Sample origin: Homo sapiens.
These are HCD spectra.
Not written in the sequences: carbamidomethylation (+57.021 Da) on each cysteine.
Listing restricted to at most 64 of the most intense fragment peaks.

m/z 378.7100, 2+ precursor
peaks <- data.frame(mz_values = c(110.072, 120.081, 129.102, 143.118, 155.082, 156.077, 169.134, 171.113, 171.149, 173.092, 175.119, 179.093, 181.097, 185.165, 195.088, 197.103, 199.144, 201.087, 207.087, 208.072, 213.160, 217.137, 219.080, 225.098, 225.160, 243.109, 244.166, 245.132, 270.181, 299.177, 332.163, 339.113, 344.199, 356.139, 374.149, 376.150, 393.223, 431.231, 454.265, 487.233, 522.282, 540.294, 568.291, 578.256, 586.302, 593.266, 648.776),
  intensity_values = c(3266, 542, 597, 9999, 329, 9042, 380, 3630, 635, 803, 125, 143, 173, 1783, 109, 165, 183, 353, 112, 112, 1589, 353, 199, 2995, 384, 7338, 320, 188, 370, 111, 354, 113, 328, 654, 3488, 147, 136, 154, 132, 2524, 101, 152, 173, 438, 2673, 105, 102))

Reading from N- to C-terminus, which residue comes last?
Histidine, H.

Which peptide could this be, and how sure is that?
AVVLMSH
Chance of being right: 0.90

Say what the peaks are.
110.07 → H immonium
143.12 → a2+
156.08 → y1+
171.11 → b2+
171.15 → VV-CO internal
185.17 → VL-CO internal
199.14 → VV internal
213.16 → VL internal
217.14 → LM-CO internal
219.08 → MS internal
225.10 → y2-H2O+
243.11 → y2+
245.13 → LM internal
270.18 → b3+
332.16 → LMS internal
344.20 → VLM internal
356.14 → y3-H2O+
374.15 → y3+
431.23 → VLMS internal
487.23 → y4+
568.29 → y5-H2O+
586.30 → y5+

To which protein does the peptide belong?
Phosphoglycerate kinase 2 (PGK2, P07205), residues 57 to 63.

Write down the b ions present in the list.
b2 and b3.